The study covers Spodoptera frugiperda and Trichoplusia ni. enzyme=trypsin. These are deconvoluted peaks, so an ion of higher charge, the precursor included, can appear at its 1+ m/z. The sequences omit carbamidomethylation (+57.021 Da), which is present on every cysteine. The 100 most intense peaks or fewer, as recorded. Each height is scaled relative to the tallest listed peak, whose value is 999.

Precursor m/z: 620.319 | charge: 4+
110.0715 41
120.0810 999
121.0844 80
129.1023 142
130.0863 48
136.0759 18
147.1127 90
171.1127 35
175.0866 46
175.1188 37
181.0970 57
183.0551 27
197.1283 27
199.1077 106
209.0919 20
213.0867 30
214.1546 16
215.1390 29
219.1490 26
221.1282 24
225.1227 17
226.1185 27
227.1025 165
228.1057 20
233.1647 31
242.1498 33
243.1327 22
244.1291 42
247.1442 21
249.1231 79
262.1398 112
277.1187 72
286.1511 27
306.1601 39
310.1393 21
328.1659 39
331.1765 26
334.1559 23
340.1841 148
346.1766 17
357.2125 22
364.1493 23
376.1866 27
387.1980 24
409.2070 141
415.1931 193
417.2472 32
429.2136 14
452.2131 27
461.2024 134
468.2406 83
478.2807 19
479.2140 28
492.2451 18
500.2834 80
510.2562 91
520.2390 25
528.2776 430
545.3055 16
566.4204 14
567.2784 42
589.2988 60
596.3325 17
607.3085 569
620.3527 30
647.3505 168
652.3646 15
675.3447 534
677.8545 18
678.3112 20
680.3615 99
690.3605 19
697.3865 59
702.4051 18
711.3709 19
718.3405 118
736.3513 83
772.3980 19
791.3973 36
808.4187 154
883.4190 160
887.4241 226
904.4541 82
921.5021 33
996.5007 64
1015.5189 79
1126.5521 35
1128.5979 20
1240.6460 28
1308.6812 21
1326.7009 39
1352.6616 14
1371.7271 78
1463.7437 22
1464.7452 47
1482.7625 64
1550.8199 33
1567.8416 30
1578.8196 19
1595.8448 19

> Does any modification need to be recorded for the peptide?
No.

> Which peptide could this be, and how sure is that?
REELFPDKPELQIFEPTFDK
Posterior probability: 0.99

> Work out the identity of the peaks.
120.0810 (immonium F), 121.0844 (immonium F iso1), 129.1023 (y(1)-H2O), 130.0863 (y(1)-NH3), 147.1127 (y(1)), 171.1127 (internal-PT-CO), 181.0970 (internal-PT-H2O), 199.1077 (internal-PT), 209.0919 (internal-PE-H2O), 213.0867 (internal-PD), 214.1546 (internal-LQ-CO), 215.1390 (internal-EL-CO), 221.1282 (internal-TF-CO), 225.1227 (internal-EL-H2O), 227.1025 (internal-PE), 228.1057 (internal-PE iso1), 242.1498 (internal-LQ), 243.1327 (internal-EL), 244.1291 (y(2)-H2O), 249.1231 (internal-TF), 262.1398 (y(2)), 277.1187 (internal-FE), 286.1511 (b(2)), 328.1659 (internal-PTF-H2O), 340.1841 (internal-PEL), 346.1766 (internal-PTF), 364.1493 (internal-TFD), 387.1980 (a(3)), 409.2070 (y(3)), 415.1931 (b(3)), 461.2024 (internal-PTFD), 492.2451 (y(4)-H2O), 500.2834 (a(4)), 510.2562 (y(4)), 528.2776 (b(4)), 567.2784 (internal-PDKPE), 589.2988 (y(5)-H2O), 607.3085 (y(5)), 647.3505 (a(5)), 675.3447 (b(5)), 677.8545 (b(11) 2+), 680.3615 (internal-PDKPEL), 718.3405 (y(6)-H2O), 736.3513 (y(6)), 772.3980 (b(6)), 883.4190 (y(7)), 887.4241 (b(7)), 996.5007 (y(8)), 1015.5189 (b(8)), 1463.7437 (y(12)), 1464.7452 (b(12)-H2O), 1482.7625 (b(12)), 1567.8416 (a(13)), 1578.8196 (b(13)-NH3), 1595.8448 (b(13))